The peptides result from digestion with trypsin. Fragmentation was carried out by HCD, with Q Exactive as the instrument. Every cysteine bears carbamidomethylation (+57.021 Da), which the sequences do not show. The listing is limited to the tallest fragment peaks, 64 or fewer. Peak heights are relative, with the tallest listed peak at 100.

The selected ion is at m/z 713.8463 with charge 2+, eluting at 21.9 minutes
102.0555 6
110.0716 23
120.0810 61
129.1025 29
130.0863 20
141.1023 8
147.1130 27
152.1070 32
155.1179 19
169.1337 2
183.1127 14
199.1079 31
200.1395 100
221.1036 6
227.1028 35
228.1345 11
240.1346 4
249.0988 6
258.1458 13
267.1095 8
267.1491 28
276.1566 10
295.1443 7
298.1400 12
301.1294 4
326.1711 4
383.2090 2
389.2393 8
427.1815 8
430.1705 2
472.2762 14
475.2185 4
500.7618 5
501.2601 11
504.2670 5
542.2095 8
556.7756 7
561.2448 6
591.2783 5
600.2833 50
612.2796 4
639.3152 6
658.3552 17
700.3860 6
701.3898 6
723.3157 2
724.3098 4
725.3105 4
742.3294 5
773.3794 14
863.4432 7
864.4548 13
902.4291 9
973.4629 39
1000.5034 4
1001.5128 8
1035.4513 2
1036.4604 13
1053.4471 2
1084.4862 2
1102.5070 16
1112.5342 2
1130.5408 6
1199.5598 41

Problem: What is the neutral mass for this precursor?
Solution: Multiplying (m/z − 1.00728) by 2 gives a neutral mass of 1425.678 Da.

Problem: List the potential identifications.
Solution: NIPEAEDWK[+68.0262]EK - 0.99

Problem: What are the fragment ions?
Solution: [(102.0555, "imm E"), (129.1025, "y1-H2O"), (130.0863, "y1-NH3"), (147.1130, "y1"), (199.1079, "internal PE-CO"), (200.1395, "a2"), (227.1028, "internal PE"), (228.1345, "b2"), (258.1458, "y2-H2O"), (276.1566, "y2"), (298.1400, "internal PEA"), (326.1711, "internal K[+68.0262]E"), (383.2090, "internal WK[+68.0262]"), (427.1815, "internal PEAE"), (472.2762, "y3"), (542.2095, "internal PEAED"), (591.2783, "y9-H2O++"), (600.2833, "y9++"), (658.3552, "y4"), (773.3794, "y5"), (902.4291, "y6"), (973.4629, "y7"), (1084.4862, "y8-H2O"), (1102.5070, "y8"), (1199.5598, "y9")]

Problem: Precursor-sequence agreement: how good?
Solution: That is an error of +0.3 ppm, since the calculated m/z is 713.8461.